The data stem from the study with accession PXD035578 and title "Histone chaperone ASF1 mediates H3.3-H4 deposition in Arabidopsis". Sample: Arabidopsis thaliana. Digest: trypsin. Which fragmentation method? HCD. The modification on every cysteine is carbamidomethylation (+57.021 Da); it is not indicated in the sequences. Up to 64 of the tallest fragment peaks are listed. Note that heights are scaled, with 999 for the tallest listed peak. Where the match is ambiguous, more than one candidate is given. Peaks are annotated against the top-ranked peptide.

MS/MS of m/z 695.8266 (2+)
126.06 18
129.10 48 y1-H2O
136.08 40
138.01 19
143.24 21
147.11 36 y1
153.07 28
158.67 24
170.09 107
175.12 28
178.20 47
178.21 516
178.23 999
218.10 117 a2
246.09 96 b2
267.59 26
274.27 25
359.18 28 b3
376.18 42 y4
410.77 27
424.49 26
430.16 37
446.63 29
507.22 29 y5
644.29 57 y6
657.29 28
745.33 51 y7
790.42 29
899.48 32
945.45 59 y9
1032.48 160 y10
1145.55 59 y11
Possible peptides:
#1 NMISSLTHMGGDK (confidence 99%)
Mods: none; Formula: C56H95N17O20S2; Theoretical neutral mass: 1389.6381 Da; Precursor error: +0.4 ppm; Intensity explained: 27%; Bond coverage: 8 of 12; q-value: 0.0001; Source protein: Uncharacterized protein At1g63310 (At1g63310, Q9C8T5); Protein positions: 25-37; Neutral mass: 1389.639 Da; Order not shown by the fragments: N1-M2, S5-L6, G10-D12